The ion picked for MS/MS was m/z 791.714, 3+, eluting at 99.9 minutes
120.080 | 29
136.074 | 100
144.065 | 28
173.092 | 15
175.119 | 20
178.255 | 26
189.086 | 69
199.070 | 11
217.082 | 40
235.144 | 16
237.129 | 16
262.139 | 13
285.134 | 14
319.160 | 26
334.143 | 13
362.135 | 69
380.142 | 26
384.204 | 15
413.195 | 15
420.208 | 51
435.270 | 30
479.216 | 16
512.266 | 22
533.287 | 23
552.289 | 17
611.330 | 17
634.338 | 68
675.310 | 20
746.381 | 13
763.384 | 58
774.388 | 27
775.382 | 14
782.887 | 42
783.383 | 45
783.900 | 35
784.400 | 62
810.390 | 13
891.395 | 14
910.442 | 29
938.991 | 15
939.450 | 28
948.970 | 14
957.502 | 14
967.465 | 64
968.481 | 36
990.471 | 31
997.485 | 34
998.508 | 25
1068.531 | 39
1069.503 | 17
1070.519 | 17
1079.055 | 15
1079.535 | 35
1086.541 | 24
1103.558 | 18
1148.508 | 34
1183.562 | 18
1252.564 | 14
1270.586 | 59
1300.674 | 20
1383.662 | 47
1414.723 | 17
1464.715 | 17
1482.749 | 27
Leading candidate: DTYVQFHVLSDTGFETLTGDK
Est. probability: 99%
PTMs: none | Backbone bonds with an ion: 17 of 20 | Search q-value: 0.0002 | Precursor neutral mass: 2372.120 Da | Order not shown by the fragments: D1-T2, Q5-F6, D20-K21
Fragment matches:
ion	m/z
immonium F	120.080
immonium Y	136.074
a2	189.086
b2-H2O	199.070
b2	217.082
y2	262.139
int. FH	285.134
y3	319.160
b3-H2O	362.135
b3	380.142
int. FHV	384.204
int. QFH	413.195
y4	420.208
b4	479.216
y5	533.287
b9^2	552.289
y6	634.338
y7	763.384
y15^2	810.390
b7	891.395
y8	910.442
y17-NH3^2	939.450
y9	967.465
b8	990.471
y18^2	997.485
y10	1068.531
y19-NH3^2	1070.519
b9-NH3	1086.541
b9	1103.558
y11	1183.562
y12-H2O	1252.564
y12	1270.586
y13	1383.662
y14-H2O	1464.715
y14	1482.749

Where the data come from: Sample conditions: organism: Saccharomyces cerevisiae. Proteins were cut into peptides with trypsin. MS/MS fragmentation: HCD.